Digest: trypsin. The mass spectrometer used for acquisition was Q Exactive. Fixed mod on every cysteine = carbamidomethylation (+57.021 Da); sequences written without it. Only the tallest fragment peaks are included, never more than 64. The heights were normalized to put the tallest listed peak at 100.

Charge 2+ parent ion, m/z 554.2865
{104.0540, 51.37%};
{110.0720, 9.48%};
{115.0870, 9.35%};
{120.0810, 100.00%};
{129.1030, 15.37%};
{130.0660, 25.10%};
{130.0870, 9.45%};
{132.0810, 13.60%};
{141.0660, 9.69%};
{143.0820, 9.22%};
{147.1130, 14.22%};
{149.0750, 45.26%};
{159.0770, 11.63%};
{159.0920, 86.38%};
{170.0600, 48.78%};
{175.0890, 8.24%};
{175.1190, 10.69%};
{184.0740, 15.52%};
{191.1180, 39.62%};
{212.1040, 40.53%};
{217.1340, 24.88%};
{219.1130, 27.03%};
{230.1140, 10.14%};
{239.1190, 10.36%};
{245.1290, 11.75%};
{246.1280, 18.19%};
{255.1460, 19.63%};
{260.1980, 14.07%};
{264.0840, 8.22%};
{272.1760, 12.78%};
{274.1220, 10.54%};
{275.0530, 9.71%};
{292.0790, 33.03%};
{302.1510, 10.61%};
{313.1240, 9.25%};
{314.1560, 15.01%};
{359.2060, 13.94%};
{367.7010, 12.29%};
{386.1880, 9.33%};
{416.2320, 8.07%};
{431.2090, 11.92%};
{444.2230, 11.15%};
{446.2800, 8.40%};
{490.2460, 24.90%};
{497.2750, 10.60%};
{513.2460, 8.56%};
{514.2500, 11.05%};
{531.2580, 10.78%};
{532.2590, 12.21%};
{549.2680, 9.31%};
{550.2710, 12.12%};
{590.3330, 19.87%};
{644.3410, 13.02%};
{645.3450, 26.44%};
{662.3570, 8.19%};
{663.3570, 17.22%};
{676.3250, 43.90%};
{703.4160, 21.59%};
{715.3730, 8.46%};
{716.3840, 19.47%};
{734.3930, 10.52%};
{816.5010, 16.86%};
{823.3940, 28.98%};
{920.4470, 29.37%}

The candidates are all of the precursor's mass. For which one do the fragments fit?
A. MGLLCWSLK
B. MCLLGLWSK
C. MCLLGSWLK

MCLLGSWLK, labeled C.

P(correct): 99%
Ion assignments:
y1 +K	147.1130
y2 +L	260.1980
y3 +W	446.2800
y5 +GS	590.3330
y6 +L	703.4160
y7 +L	816.5010
b2 +MC	292.0790
y1-H2O	129.1030
y1-NH3	130.0870
a2	264.0840
internal-LGSW	444.2230
imm. M	104.0540
imm. W	159.0920